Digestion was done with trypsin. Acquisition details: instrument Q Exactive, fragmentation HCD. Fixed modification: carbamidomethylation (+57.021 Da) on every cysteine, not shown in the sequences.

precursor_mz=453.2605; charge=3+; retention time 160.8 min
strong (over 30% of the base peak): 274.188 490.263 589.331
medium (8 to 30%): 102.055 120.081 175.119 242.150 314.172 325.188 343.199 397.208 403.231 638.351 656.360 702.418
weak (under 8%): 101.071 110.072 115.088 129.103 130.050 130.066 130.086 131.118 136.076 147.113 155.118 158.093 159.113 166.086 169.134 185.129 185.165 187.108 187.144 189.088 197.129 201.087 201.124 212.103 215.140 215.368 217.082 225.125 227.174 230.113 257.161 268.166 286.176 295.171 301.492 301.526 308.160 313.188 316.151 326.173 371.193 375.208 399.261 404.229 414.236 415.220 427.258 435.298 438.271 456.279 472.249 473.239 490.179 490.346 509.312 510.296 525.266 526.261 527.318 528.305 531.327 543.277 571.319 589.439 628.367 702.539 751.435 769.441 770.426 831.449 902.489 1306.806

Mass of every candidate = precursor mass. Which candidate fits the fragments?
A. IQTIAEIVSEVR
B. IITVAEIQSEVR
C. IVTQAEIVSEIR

IQTIAEIVSEVR, choice A. Matched b and y ions by option: 15 for A, 5 for B and 1 for C.

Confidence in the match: firm
Peaks accounted for: y4 (490.263); y5 (589.331); y2 (274.188); y1 (175.119); b6-H2O (638.351); b6 (656.360); immonium E (102.055); y3 (403.231); b2 (242.150); b3-H2O (325.188); y6 (702.418); b3 (343.199); internal IAE (314.172); internal AE (201.087); internal TI-CO (187.144); internal SE (217.082); internal TIAE (415.220); b5-NH3 (510.296); internal TI (215.140); b5 (527.318); y2-NH3 (257.161); b4-H2O (438.271); internal QTIA (414.236); y5(2+) (295.171); b4 (456.279); internal QT-H2O (212.103); y8 (902.489); y7 (831.449); b7-H2O (751.435); b2-NH3 (225.125); y1-NH3 (158.093); internal IAEI (427.258); y4-H2O (472.249); b5-H2O (509.312); internal TIA (286.176); a6 (628.367); y5-H2O (571.319); internal VS-CO (159.113); immonium Q (101.071); internal TIA-H2O (268.166); internal QT (230.113); internal IA (185.129); y4-NH3 (473.239); b3-NH3 (326.173); internal VS (187.108); b7 (769.441); internal VSE (316.151); internal SE-CO (189.088); internal TI-H2O (197.129)